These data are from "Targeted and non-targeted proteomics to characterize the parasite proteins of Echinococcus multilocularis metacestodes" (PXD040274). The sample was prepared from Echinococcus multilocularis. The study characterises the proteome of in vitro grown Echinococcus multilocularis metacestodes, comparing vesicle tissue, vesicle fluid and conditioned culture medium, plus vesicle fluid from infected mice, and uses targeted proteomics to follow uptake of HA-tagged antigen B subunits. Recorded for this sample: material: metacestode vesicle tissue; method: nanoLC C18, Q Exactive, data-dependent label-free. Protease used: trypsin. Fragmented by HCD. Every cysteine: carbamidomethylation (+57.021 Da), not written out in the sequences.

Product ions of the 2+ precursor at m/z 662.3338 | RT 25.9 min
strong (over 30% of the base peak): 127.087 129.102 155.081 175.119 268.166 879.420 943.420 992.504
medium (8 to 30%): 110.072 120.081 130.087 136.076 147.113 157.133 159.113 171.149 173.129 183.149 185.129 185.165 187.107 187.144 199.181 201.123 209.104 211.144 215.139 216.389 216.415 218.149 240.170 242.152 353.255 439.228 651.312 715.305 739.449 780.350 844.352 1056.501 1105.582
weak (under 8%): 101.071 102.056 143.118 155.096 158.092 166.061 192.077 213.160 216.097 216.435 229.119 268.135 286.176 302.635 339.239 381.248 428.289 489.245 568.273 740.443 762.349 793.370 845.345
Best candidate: GPIIVEM[+15.9949]ETYR (99%)
Theoretical neutral mass: 1322.6540 Da | Taxon: Echinococcus multilocularis | Measured neutral mass: 1322.653 Da
Annotated peaks: y1 = 175.12; y3 = 439.23; y4 = 568.27; y5 = 715.31; y6 = 844.35; y7 = 943.42; y8 = 1056.50; b2 = 155.08; b3 = 268.17; b4 = 381.25; y1-NH3 = 158.09; y5-CH4SO = 651.31; y6-CH4SO = 780.35; y7-CH4SO = 879.42; y8-CH4SO = 992.50; y9-CH4SO = 1105.58; a2 = 127.09; a3 = 240.17; a4 = 353.26; imm E = 102.06; imm Y = 136.08